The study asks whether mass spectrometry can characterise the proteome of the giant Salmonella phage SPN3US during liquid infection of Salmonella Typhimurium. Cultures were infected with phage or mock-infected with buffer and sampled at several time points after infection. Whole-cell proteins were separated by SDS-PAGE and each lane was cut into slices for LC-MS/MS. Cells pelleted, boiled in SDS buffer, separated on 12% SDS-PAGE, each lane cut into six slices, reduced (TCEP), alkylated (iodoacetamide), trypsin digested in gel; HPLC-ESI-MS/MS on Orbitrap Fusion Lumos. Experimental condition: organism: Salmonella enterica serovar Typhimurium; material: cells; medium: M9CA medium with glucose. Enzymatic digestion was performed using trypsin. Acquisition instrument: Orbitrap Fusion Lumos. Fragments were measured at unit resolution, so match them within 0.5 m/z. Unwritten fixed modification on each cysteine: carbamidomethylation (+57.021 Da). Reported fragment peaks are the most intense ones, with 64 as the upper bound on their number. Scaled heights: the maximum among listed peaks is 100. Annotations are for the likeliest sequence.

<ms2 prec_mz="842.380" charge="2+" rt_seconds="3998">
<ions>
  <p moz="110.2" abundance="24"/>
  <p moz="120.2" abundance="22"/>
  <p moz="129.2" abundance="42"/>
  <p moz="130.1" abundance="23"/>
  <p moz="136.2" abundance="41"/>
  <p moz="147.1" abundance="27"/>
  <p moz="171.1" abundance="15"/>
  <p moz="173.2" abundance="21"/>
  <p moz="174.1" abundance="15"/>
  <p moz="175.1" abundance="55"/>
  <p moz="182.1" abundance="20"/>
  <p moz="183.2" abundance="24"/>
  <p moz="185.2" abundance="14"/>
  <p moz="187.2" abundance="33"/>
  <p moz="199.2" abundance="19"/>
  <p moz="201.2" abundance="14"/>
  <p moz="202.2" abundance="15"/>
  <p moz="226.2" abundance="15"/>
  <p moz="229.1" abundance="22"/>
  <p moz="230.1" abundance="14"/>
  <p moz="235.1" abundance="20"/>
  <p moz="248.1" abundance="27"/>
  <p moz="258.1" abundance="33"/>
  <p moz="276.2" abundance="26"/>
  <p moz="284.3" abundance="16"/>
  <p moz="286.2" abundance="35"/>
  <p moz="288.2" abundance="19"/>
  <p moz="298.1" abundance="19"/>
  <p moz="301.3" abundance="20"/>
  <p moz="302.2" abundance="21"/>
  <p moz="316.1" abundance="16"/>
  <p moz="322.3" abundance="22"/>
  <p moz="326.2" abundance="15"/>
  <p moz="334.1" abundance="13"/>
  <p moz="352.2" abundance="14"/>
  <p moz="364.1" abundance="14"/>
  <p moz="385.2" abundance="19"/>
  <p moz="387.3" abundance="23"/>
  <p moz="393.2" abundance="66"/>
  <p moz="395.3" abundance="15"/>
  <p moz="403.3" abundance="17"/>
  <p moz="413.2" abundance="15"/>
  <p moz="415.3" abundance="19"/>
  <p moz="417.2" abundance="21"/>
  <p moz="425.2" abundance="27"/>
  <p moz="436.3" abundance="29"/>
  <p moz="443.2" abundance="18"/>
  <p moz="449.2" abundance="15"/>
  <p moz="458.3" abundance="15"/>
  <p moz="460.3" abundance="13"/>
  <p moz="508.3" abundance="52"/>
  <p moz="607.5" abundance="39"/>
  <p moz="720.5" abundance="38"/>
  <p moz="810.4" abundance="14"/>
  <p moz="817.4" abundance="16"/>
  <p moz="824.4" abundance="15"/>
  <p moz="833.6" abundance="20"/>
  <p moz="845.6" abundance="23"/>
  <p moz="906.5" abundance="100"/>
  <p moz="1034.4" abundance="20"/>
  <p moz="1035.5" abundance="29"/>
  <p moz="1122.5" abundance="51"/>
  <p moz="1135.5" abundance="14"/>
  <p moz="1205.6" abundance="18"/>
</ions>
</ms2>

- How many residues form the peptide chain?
  Residue count: 15.

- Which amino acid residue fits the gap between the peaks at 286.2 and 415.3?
  Delta = 129.1; match: glutamate (E) (residue mass 129.0).

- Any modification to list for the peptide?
  Yes, report oxidation on M5.

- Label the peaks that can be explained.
  120.2 -> F immonium, 175.1 -> y1, 201.2 -> a2, 229.1 -> b2, 258.1 -> a3, 286.2 -> b3, 322.3 -> y2, 387.3 -> a4, 393.2 -> y3, 415.3 -> b4, 425.2 -> y7++, 508.3 -> y4, 607.5 -> y5, 720.5 -> y6, 817.4 -> b8-H2O, 833.6 -> parent-H2O++, 906.5 -> y8, 1035.5 -> y9, 1122.5 -> y10

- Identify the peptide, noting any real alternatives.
  LDGEM(ox)SEGELVDAFR
ID confidence: 0.99